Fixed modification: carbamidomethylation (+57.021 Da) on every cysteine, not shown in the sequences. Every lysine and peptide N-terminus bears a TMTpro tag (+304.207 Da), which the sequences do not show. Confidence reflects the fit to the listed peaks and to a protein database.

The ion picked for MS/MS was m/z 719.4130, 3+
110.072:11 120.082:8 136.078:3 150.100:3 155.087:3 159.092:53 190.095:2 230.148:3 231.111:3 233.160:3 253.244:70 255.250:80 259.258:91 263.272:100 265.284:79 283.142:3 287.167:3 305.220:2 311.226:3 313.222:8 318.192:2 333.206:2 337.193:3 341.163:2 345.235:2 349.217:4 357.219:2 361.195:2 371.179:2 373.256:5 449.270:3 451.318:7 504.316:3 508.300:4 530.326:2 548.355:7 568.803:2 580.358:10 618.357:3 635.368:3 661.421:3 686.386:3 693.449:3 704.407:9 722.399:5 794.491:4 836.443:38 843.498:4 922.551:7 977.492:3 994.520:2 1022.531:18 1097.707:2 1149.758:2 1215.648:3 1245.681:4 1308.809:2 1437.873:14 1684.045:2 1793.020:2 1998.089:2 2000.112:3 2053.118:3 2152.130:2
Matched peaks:
* 451.318 = y1
* 580.358 = y2
* 693.449 = y3
* 794.491 = y4
* 922.551 = y6
* 449.270 = b2
* 635.368 = b4
* 722.399 = b5
* 836.443 = b6
* 1022.531 = b7
* 530.326 = b3-H2O
* 994.520 = a7
* 159.092 = Imm-W
Possible peptides:
#1 GSVSSNWIVGATLEK, very strong, 99%
Modifications: only the fixed ones | Molecular formula: C84[13C]14H160N20[15N]4O29 | Calculated monoisotopic mass: 2155.2134 Da | Precursor error: +1.7 ppm | Measured neutral mass: 2155.217 Da

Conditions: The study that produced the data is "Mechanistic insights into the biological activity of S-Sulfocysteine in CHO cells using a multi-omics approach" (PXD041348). The sample was sourced from Cricetulus griseus. Sample conditions: run type: fraction series; strain: CHO-K1 GS; material: cells; extract: tryptic peptides, high pH reversed-phase fraction; fraction: fraction 4. The protease used was trypsin. Analysis was carried out on timsTOF Pro.